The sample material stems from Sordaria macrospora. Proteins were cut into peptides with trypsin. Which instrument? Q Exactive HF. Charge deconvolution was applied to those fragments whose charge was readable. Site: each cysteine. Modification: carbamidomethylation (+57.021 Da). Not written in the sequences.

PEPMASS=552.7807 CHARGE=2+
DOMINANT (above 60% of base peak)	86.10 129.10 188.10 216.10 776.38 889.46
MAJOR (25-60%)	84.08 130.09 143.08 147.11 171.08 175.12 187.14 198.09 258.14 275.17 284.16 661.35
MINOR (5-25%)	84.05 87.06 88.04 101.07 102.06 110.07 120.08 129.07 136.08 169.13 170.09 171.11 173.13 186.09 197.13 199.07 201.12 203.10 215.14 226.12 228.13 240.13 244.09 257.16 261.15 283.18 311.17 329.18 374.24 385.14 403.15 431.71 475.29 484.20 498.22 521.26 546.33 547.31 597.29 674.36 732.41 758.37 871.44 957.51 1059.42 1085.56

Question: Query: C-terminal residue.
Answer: Lysine, K.

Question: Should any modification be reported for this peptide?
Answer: The answer is no.

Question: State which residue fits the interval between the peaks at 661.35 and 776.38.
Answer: The two peaks differ by 115.03; this matches aspartate (D), residue mass 115.03.

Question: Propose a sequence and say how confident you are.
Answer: NTLDDATVQK
Reliability: 99%

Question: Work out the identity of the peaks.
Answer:
| m/z | ion |
|---|---|
| 84.05 | immonium Q-NH3 |
| 84.08 | immonium K-NH3 |
| 86.10 | immonium L/I |
| 87.06 | a1 |
| 88.04 | immonium D |
| 101.07 | immonium Q |
| 129.10 | y1-H2O |
| 130.09 | y1-NH3 |
| 147.11 | y1 |
| 173.13 | internal TV-CO |
| 187.14 | internal TL-CO |
| 188.10 | a2 |
| 197.13 | internal TL-H2O |
| 198.09 | b2-H2O |
| 199.07 | b2-NH3 |
| 201.12 | internal TV |
| 215.14 | internal TL |
| 216.10 | b2 |
| 228.13 | internal VQ |
| 257.16 | y2-H2O |
| 258.14 | y2-NH3 |
| 275.17 | y2 |
| 311.17 | b3-H2O |
| 329.18 | b3 |
| 374.24 | y3 |
| 403.15 | internal DDAT |
| 475.29 | y4 |
| 546.33 | y5 |
| 661.35 | y6 |
| 758.37 | y7-H2O |
| 776.38 | y7 |
| 889.46 | y8 |

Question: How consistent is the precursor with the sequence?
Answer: Error in ppm: +0.9 (calculated m/z 552.7802).

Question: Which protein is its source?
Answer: TATA-binding protein interacting (TIP20) domain-containing protein (SMACR_07972, A0A8S8ZMD9), residues 802 to 811.

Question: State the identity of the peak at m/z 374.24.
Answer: m/z 374.24 corresponds to y3, i.e. the last 3 residues (VQK), charge 1+.

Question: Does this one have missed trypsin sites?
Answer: None present.